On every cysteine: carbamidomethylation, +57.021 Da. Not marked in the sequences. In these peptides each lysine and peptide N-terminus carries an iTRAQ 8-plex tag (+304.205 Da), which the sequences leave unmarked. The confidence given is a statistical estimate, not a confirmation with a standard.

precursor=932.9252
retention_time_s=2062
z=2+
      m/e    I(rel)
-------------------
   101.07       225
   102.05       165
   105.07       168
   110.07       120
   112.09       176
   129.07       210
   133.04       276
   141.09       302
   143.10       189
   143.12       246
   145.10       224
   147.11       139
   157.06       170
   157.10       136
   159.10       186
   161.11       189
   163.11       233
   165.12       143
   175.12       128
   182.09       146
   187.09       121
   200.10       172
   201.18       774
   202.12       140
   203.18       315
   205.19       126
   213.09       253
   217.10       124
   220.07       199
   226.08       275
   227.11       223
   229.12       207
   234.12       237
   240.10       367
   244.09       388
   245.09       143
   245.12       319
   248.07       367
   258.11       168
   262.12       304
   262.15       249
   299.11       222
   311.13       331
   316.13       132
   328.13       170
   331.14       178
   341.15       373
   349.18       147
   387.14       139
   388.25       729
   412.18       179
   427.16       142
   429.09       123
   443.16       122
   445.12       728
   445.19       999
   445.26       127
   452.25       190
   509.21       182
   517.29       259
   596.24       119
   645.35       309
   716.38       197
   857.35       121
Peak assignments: y2 +RS = 262.15 | y3 +S = 349.18 | y4 +C = 509.21 | y5 +S = 596.24 | y7 +NF = 857.35 | b1 +M(+15.99) = 452.25 | y2-NH3 = 245.12 | b2-CH4SO = 517.29 | b3-CH4SO = 645.35 | b4-CH4SO = 716.38 | immonium Q = 101.07 | immonium E = 102.05 | immonium R-NH3 = 112.09 | immonium C(cam) = 133.04
Proposed peptide: M(+15.99)EQAVENFSCSRS (90%)
Molecular formula: C68[13C]7H121N22[15N]O28S2; Calculated monoisotopic mass: 1863.8398 Da; Precursor mass error: -2.1 ppm; Matched intensity: 19%; Cleavages seen: 6 of 12; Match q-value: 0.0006; Residues whose order the peaks leave open: E2-E6, N7-F8, R12-S13

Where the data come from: The sample was prepared from Rattus rattus. Conditions of this sample: material: INS-1E insulinoma cells; strain: INS-1E. Enzymatic digestion was performed using trypsin. Spectra from LTQ Orbitrap Velos, fragmentation method HCD.